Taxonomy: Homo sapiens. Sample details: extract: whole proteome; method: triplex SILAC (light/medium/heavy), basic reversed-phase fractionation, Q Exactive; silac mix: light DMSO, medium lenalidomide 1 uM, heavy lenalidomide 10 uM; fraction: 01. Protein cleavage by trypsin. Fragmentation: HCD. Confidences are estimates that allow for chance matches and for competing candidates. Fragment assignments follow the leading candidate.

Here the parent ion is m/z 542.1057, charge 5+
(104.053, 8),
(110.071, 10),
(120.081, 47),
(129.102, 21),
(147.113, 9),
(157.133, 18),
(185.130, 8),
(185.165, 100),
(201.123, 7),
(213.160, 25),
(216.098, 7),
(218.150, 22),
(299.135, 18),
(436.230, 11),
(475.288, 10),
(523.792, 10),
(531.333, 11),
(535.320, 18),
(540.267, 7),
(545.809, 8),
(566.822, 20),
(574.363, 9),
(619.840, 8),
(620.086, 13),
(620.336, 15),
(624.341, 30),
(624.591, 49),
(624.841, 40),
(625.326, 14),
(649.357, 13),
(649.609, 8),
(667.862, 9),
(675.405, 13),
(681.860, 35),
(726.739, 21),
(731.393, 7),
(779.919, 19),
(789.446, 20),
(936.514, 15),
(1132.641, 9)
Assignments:
y1 147.113
y2 218.150
y4 475.288
y6 675.405
y7 789.446
y8 936.514
y10 1132.641
y10^2+ 566.822
y21^3+ 726.739
b2 213.160
b16^2+ 731.393
y1-H2O 129.102
y2-NH3 201.123
a2 185.165
int. NT 216.098
H immonium 110.071
F immonium 120.081
Suggested sequence: LVGGTTPGKGGQTHLGLPVFNTVKEAK, high
Modified residues: none; Chemical formula: C121H200N34O36; Calculated monoisotopic mass: 2705.4864 Da; Matched intensity: 49%; Source protein: Succinate--CoA ligase [ADP/GDP-forming] subunit alpha, mitochondrial (SUCLG1, P53597); Taxon: Homo sapiens; Precursor neutral mass: 2705.492 Da; Order taken from the database: L1-V2, G3-T6, P7-G16, P18-V19, T22-V23, K24-E25